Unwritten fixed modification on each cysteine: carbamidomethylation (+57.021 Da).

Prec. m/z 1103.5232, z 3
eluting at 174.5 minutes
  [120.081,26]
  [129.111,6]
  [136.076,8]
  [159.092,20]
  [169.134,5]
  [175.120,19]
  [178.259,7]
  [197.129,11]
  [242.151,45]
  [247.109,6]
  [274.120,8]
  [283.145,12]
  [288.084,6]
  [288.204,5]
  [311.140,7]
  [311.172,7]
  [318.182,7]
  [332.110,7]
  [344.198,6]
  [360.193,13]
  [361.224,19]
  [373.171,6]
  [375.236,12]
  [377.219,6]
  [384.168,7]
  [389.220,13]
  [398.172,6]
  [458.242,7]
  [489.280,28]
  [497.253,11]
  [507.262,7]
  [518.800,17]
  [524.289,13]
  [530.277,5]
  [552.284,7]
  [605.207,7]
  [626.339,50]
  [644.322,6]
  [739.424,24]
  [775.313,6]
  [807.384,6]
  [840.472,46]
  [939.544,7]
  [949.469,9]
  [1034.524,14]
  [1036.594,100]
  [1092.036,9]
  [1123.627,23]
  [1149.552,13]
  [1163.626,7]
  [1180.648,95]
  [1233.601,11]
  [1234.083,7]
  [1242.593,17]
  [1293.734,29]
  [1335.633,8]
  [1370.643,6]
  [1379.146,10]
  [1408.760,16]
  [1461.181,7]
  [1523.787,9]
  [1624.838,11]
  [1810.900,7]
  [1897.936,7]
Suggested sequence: AGLFYSWWDDGLSGETDDIGSPVTLHNSIR
Certainty: possible
Lower-ranked matches: AGLFYSWWDDGLSGETDDIGSPVTLHNSLR - unlikely
Observed mass: 3307.548 Da
Interpreted peaks (first sequence):
- imm(F), 120.081
- imm(Y), 136.076
- imm(W), 159.092
- int PV-CO, 169.134
- y1, 175.120
- int PV, 197.129
- b3, 242.151
- int SW, 274.120
- int FY-CO, 283.145
- int DDG, 288.084
- y2, 288.204
- int FY, 311.140
- int GLF, 318.182
- int TDD, 332.110
- a4, 361.224
- int WW, 373.171
- y3, 375.236
- b4, 389.220
- int FYS, 398.172
- y4, 489.280
- y9++, 518.800
- a5, 524.289
- b5, 552.284
- y5, 626.339
- y6, 739.424
- b7-H2O, 807.384
- y7, 840.472
- y8, 939.544
- y18++, 949.469
- y20++, 1034.524
- y9, 1036.594
- y21++, 1092.036
- y10, 1123.627
- y22++, 1149.552
- y11-NH3, 1163.626
- y11, 1180.648
- y23-NH3++, 1234.083
- y23++, 1242.593
- y12, 1293.734
- y24++, 1335.633
- y25-NH3++, 1370.643
- y25++, 1379.146
- y13, 1408.760
- y14, 1523.787
- y15, 1624.838
- y17, 1810.900
- y18, 1897.936

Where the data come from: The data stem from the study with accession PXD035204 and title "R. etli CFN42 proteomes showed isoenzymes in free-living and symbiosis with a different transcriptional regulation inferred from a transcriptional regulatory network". The sample was obtained from Rhizobium etli CFN 42. Sample details: strain: CFN42; material: free-living cells; setting: free-living culture; time: 6 h growth; medium: minimal medium with ammonium chloride and succinate. The protease used was trypsin. Fragmentation by HCD; spectra measured on LTQ.